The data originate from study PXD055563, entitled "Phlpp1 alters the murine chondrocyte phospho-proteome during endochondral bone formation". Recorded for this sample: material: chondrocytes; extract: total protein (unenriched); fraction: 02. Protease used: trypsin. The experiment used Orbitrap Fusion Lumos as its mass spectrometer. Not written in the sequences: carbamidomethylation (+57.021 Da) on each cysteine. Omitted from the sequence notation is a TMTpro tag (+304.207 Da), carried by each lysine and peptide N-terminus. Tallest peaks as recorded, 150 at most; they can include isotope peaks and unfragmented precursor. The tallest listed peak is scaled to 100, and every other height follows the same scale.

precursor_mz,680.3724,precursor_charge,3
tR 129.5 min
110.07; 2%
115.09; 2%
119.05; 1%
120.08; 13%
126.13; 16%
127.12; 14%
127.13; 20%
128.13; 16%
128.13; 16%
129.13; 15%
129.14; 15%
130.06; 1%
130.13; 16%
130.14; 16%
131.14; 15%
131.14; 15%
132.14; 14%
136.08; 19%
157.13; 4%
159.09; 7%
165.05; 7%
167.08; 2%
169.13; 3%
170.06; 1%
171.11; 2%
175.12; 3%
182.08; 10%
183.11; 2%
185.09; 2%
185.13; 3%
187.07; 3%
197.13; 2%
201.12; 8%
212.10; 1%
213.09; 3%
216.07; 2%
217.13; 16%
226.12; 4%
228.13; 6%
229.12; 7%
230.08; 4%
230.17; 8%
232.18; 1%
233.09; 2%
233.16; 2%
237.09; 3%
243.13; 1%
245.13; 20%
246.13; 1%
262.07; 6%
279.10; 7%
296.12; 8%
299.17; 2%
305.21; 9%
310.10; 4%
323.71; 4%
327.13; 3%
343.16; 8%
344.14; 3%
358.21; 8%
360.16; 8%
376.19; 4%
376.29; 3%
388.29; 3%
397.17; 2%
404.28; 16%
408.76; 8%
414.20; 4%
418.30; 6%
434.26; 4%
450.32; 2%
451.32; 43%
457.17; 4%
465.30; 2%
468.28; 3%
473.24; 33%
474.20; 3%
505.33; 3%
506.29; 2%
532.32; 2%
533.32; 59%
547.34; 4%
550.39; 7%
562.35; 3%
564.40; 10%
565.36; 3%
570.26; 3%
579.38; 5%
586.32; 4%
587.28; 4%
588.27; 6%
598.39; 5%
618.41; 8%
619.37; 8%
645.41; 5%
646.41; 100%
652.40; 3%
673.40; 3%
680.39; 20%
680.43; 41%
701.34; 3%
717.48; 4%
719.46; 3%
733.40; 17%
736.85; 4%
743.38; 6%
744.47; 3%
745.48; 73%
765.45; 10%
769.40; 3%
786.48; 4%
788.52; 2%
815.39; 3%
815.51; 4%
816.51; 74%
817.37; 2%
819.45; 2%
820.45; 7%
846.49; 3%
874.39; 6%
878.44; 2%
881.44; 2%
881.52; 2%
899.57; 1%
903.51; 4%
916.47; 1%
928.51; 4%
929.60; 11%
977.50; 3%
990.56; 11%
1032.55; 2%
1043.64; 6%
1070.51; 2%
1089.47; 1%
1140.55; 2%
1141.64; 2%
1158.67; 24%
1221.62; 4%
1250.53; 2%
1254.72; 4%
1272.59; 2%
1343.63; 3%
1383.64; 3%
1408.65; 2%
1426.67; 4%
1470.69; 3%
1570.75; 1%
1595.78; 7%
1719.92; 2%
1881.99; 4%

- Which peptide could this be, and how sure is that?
  #1 VEIVAINDPFIDLNY 0.99

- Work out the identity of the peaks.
  120.08 is immonium F, 126.13 is reporter ion, 127.12 is reporter ion, 127.13 is reporter ion, 128.13 is reporter ion, 128.13 is reporter ion, 129.13 is reporter ion, 129.14 is reporter ion, 130.13 is reporter ion, 130.14 is reporter ion, 131.14 is reporter ion, 131.14 is reporter ion, 132.14 is reporter ion, 136.08 is immonium Y, 157.13 is internal-AI-CO, 171.11 is internal-VA, 182.08 is y1, 185.09 is internal-DP-CO, 185.13 is internal-AI, 201.12 is internal-ID-CO, 213.09 is internal-DP, 217.13 is internal-PF-CO, 228.13 is internal-IN, 229.12 is internal-ID, 230.08 is internal-ND, 243.13 is internal-EI, 245.13 is internal-PF, 246.13 is internal-PF 13C, 279.10 is y2-NH3, 296.12 is y2, 299.17 is internal-AIN, 305.21 is tag ion, 327.13 is internal-NDP, 343.16 is internal-IND, 358.21 is internal-PFI, 360.16 is internal-DPF, 376.19 is internal-FID, 376.29 is a1, 404.28 is b1, 414.20 is internal-AIND, 473.24 is internal-DPFI, 474.20 is internal-NDPF, 505.33 is a2, 533.32 is b2, 586.32 is internal-PFIDL, 618.41 is a3, 646.41 is b3, 717.48 is a4, 745.48 is b4, 788.52 is a5, 816.51 is b5, 881.44 is y7, 929.60 is b6, 1043.64 is b7, 1141.64 is b8-NH3, 1158.67 is b8

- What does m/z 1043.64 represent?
  Ion b7 is the peak at m/z 1043.64: the first 7 residues (VEIVAIN), charge 1+.

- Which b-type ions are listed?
  b1, b2, b3, b4, b5, b6, b7 and b8.

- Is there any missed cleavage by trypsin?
  No, none.